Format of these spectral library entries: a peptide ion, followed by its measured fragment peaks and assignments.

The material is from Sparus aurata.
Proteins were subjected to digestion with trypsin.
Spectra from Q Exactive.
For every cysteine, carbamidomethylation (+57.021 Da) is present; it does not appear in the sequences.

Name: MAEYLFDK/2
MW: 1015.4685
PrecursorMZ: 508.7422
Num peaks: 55
73.609 89
74.061 243
75.866 92
81.424 82
83.061 90
84.045 201 imm E-H2O
84.081 264 imm K-NH3
86.097 475 imm L/I
98.698 86
101.071 82
102.055 156 imm E
104.053 999 imm M
110.562 94
119.764 76
120.081 172 imm F
129.102 229 y1-H2O
130.069 243
130.086 207 y1-NH3
136.076 212 imm Y
147.113 376 y1
158.063 131
161.264 82
175.090 792 a2
183.149 108
183.266 77
190.854 100
196.144 197
196.557 97
197.128 201
203.084 117 b2
211.143 105
214.154 122
224.139 116
245.113 87 y2-NH3
262.138 253 y2
265.118 127
277.155 135 int. YL
336.688 136
339.634 103
346.919 92
364.149 161 int. AEY
409.208 361 y3
442.240 110
462.235 103
463.240 109
522.291 167 y4
546.752 104
579.597 92
585.348 88
672.368 128
673.370 207
685.352 155 y5
736.443 106
814.395 123 y6
853.964 96
Reliability: almost certain, 99%